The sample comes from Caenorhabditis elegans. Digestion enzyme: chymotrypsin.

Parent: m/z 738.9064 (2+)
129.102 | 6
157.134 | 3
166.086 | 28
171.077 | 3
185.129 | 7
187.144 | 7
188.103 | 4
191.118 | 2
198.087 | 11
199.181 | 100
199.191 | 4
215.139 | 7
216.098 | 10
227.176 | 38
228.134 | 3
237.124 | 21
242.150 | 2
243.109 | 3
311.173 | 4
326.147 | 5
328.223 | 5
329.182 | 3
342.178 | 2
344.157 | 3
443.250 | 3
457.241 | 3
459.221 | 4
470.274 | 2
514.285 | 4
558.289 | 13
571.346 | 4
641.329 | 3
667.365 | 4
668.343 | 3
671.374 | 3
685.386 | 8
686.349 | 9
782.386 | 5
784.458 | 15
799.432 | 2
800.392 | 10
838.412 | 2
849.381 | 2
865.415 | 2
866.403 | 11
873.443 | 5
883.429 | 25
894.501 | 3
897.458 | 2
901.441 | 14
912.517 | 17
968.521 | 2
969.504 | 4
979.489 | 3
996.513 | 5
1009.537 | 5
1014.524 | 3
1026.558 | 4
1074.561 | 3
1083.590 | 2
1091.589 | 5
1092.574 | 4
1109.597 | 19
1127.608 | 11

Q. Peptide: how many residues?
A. Length: 13 residues.

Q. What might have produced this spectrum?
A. LITDKNVQNTIAF (confidence 99%)

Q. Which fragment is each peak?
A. 166.086 is y(1), 237.124 is y(2), 227.176 is b(2), 328.223 is b(3), 443.250 is b(4), 571.346 is b(5), 685.386 is b(6), 784.458 is b(7), 912.517 is b(8), 1026.558 is b(9), 1127.608 is b(10), 894.501 is b(8)-H2O, 1009.537 is b(9)-NH3, 1109.597 is b(10)-H2O, 199.181 is a(2), 157.134 is internal IA-CO, 185.129 is internal IA, 187.144 is internal IT-CO, 188.103 is internal NT-CO, 198.087 is internal NT-H2O, 215.139 is internal IT, 216.098 is internal NT, 228.134 is internal VQ, 243.109 is internal QN, 311.173 is internal NTI-H2O, 326.147 is internal QNT-H2O, 329.182 is internal NTI, 342.178 is internal NVQ, 344.157 is internal QNT, 457.241 is internal DKNV, 459.221 is internal TDKN, 470.274 is internal KNVQ

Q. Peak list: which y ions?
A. y1 and y2.

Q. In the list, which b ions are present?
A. b2, b3, b4, b5, b6, b7, b8, b9 and b10.